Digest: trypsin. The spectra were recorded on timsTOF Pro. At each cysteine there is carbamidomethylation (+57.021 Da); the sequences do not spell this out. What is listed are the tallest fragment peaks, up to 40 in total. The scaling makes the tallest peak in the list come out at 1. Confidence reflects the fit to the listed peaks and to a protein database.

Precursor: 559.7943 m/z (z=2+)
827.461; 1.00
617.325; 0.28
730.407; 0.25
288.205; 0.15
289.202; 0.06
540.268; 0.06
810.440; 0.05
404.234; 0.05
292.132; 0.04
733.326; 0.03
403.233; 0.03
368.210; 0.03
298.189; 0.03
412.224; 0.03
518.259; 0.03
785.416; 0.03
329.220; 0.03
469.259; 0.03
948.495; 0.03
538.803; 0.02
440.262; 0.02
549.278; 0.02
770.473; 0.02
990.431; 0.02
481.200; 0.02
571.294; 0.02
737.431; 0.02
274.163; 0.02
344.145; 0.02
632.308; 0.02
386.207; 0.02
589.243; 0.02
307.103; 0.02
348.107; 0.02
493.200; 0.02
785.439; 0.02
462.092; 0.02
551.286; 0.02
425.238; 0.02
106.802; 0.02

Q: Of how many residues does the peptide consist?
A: Residue count: 9.

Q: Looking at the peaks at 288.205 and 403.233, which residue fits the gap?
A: A residue mass of 115.027, that of aspartate (D), matches the observed gap of 115.028.

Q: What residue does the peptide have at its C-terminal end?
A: That is arginine (R).

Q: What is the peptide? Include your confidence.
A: YQPIVDDLR
Match confidence: confident, 99%
Other candidates: none in contention

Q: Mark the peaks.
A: {"288.205": "y2", "292.132": "b2", "344.145": "internal-DDL", "386.207": "y3-NH3", "403.233": "y3", "425.238": "internal-PIVD", "469.259": "y8-H2O 2+", "518.259": "y4", "540.268": "internal-PIVDD", "551.286": "parent-NH3 2+", "617.325": "y5", "730.407": "y6", "810.440": "y7-NH3", "827.461": "y7"}

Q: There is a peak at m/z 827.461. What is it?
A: Peak at m/z 827.461, assigned y7: the last 7 residues (PIVDDLR), charge 1+.